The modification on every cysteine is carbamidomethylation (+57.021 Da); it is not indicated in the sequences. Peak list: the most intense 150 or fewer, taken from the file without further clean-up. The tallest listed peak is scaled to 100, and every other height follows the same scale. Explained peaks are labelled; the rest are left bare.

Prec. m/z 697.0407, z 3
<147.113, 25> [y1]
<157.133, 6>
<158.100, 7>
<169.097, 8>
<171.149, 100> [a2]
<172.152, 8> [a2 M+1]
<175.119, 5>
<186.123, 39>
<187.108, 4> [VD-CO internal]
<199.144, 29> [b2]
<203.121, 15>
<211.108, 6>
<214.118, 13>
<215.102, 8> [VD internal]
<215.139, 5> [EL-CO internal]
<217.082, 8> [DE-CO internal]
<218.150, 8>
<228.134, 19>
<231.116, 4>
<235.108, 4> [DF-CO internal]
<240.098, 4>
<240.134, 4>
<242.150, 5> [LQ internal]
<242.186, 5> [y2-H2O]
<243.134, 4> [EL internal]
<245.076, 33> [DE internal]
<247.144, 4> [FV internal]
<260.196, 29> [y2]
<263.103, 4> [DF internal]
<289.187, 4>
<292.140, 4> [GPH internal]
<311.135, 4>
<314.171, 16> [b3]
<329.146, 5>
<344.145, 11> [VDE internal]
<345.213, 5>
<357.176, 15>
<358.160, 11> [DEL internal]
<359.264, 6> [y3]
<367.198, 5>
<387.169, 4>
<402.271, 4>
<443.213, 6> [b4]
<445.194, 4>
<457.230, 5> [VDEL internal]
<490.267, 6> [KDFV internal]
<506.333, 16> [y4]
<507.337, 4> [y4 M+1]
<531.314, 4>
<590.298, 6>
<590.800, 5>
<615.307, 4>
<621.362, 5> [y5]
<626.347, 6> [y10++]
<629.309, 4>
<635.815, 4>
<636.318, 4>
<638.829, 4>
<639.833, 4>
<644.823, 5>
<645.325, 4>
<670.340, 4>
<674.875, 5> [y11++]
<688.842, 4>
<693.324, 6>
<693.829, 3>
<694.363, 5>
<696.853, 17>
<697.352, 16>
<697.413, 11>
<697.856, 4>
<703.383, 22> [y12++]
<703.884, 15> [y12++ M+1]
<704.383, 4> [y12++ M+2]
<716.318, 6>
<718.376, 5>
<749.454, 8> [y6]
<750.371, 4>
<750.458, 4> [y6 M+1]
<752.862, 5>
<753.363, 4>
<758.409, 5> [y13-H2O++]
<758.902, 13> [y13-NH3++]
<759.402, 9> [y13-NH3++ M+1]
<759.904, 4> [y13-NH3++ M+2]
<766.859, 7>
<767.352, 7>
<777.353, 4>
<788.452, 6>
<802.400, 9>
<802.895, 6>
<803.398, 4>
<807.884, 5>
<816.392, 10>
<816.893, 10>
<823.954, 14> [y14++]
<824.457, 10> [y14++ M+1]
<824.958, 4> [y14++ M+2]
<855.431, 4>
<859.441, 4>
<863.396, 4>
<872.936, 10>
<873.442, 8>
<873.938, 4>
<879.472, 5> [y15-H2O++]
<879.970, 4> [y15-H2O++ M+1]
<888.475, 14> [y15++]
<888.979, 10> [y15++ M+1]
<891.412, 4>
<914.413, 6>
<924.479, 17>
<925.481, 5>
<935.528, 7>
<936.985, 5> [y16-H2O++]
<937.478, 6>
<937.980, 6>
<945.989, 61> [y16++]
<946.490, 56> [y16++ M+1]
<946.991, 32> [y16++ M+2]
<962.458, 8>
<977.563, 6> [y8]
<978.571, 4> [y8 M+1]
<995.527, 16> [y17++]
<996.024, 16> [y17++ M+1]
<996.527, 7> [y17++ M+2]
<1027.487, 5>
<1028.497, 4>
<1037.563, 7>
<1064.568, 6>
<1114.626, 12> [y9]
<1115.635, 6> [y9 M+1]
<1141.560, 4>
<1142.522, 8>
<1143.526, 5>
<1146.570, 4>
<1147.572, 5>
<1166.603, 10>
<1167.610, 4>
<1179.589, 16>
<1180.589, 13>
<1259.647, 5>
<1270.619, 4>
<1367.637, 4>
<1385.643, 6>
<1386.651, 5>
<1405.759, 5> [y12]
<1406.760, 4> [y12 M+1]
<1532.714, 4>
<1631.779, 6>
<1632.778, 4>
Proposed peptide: VVDELQGPHHLDKDFVLK (prob. 0.99)
Modifications: none | Theoretical neutral mass: 2088.1004 Da | Error: -0.1 ppm | Bonds covered: 15 of 17 | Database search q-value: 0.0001 | Source protein: Amidohydrolase family (COPRO5265_1117, B5Y9H8) | Neutral mass: 2088.100 Da | Order not fixed by the main ion series: L5-Q6, L11-D12
Apparently also in the isolation window: VQEIGSITAQYGK (2+), giving b2 228.134, b3 357.176, y3 367.198, y9 924.479, y10 1037.563, y11 1166.603

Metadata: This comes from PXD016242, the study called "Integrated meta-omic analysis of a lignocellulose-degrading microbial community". The sample: organism: SEM1b microbial consortium (Ruminiclostridium thermocellum, Coprothermobacter proteolyticus, Methanothermobacter thermautotrophicus and others); material: cells from culture; medium: spruce cellulose medium; time: 13 h. The protein sample was treated with trypsin for digestion. Data were collected with HCD fragmentation on Q Exactive.